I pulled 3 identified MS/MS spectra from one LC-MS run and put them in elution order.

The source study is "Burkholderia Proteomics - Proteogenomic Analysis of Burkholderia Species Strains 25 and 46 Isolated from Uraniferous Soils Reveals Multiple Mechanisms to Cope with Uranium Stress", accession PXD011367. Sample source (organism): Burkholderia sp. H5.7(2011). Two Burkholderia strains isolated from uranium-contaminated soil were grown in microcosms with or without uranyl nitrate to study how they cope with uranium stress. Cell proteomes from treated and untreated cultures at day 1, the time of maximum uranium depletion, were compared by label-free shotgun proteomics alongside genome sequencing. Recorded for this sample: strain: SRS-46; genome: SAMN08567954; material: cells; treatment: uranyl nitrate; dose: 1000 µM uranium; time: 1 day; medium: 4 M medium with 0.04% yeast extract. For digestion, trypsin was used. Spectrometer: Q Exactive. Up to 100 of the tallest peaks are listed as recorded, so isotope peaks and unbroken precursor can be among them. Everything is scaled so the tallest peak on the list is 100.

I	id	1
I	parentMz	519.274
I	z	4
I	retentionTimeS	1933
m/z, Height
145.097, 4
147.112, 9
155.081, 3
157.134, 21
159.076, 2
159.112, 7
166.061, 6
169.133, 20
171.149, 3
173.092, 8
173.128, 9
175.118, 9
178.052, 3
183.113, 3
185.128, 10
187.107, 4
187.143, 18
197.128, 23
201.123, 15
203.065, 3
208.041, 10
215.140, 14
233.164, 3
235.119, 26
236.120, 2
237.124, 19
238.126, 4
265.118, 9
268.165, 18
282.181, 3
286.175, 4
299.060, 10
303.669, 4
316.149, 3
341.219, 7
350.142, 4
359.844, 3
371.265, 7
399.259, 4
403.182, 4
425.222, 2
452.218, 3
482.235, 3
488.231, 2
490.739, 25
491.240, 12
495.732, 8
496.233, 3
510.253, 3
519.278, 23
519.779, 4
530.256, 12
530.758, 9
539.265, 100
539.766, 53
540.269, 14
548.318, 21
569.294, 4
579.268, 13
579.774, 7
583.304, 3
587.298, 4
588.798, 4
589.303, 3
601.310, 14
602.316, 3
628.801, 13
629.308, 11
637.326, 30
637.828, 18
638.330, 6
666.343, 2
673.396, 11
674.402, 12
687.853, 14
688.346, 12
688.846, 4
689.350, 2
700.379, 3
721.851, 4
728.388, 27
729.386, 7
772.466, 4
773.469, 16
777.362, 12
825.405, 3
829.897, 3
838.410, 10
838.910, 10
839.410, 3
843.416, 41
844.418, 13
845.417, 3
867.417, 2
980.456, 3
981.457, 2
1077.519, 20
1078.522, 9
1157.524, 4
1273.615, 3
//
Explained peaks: 147.112 y1 +K, 341.219 y3 +PP, 588.798 y10^2, 637.326 y11^2 +P, 425.222 y11^3, 687.853 y12^2 +T, 838.410 y15^2 +SDV, 215.140 b2 +IT, 286.175 b3 +A, 399.259 b4 +I, 601.310 b6 +SD, 700.379 b7 +V, 867.417 b16^2, 628.801 y11-NH3^2, 728.388 y13-H2O^2, 829.897 y15-NH3^2, 197.128 b2-H2O, 268.165 b3-H2O, 583.304 b6-H2O, 187.143 a2, 371.265 a4, 316.149 ISD internal, 403.182 SDVT internal, 589.303 y10^2 iso1, 602.316 b6 iso1, 629.308 y11-NH3^2 iso1, 637.828 y11^2 iso1, 638.330 y11^2 iso2, 838.910 y15^2 iso1, 839.410 y15^2 iso2
Possible identities:
1. ITAISDVTPIPHN(+0.98)GC(+57.02)RPPK, highly likely, 90%
Modifications: deamidation on N13 and carbamidomethylation on C15
Calculated monoisotopic mass: 2073.0677 Da
Explained intensity: 28%
Cleavages seen: 9 of 18
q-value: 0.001

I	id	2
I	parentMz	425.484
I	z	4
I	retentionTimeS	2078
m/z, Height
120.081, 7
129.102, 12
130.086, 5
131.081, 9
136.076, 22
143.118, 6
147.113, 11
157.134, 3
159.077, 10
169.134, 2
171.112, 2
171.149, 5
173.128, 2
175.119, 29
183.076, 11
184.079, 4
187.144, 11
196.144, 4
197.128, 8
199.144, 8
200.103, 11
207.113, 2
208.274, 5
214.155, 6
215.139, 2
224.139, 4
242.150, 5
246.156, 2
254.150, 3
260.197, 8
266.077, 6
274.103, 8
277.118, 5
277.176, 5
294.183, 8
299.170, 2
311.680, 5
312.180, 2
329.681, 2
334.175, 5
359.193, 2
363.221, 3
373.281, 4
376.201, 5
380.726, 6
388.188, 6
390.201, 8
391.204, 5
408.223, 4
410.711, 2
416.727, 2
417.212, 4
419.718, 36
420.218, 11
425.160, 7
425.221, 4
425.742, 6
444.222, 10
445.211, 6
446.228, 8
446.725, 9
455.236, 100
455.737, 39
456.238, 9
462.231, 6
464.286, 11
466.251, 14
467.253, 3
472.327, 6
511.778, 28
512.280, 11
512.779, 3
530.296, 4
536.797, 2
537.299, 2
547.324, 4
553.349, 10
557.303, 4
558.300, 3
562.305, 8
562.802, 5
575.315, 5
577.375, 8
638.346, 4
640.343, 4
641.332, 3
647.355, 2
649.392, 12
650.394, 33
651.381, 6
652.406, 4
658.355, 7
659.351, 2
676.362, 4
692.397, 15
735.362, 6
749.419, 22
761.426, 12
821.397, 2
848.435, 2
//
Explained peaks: 175.119 y1 +R, 466.251 y4 +PGH, 311.680 y5^2 +R, 376.201 y6^2 +E, 419.718 y7^2 +S, 455.236 y8^2 +A, 511.778 y9^2 +I, 562.305 y10^2 +T, 647.355 y12^2 +GL, 242.150 b2 +QL, 462.231 b4 +YG, 575.315 b5 +L, 676.362 b6 +T, 821.397 y7-NH3, 410.711 y7-H2O^2, 446.228 y8-H2O^2, 446.725 y8-NH3^2, 638.346 y12-H2O^2, 224.139 b2-H2O, 388.188 b3-NH3, 444.222 b4-H2O, 445.211 b4-NH3, 557.303 b5-H2O, 658.355 b6-H2O, 214.155 a2, 547.324 a5, 131.081 AS-CO internal, 143.118 GL-CO internal, 159.077 AS internal, 171.112 GL internal, 187.144 LT-CO internal, 197.128 LT-H2O internal, 215.139 LT internal, 334.175 LYG internal, 136.076 immonium Y, 312.180 y5^2 iso1, 420.218 y7^2 iso1, 455.737 y8^2 iso1, 456.238 y8^2 iso2, 467.253 y4 iso1, 512.280 y9^2 iso1, 512.779 y9^2 iso2, 562.802 y10^2 iso1
Possible identities:
1. QLYGLTIASERPGHR isolated at M+1, almost certain, 99%
Modifications: none
Calculated monoisotopic mass: 1696.9009 Da
Explained intensity: 57%
Cleavages seen: 11 of 14
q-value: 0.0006

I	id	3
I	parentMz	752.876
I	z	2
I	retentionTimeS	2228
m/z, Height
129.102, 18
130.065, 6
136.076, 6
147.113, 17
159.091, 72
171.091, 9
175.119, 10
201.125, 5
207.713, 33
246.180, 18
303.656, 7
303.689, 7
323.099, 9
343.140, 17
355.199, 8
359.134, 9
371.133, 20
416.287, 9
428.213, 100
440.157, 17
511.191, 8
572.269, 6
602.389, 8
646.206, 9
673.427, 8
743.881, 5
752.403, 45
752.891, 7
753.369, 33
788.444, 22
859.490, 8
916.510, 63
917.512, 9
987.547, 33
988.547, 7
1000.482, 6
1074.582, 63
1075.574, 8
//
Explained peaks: 147.113 y1 +K, 246.180 y2 +V, 416.287 y4 +AV, 602.389 y6 +SV, 673.427 y7 +A, 788.444 y8 +D, 859.490 y9 +A, 916.510 y10 +G, 987.547 y11 +A, 1074.582 y12 +S, 129.102 y1-H2O, 359.134 DGW internal, 159.091 immonium W, 917.512 y10 iso1, 988.547 y11 iso1
Possible identities:
1. ADGWSAGADASVAVVK isolated at M+1, highly likely, 90%
Modifications: none
Calculated monoisotopic mass: 1502.7365 Da
Explained intensity: 49%
Cleavages seen: 10 of 15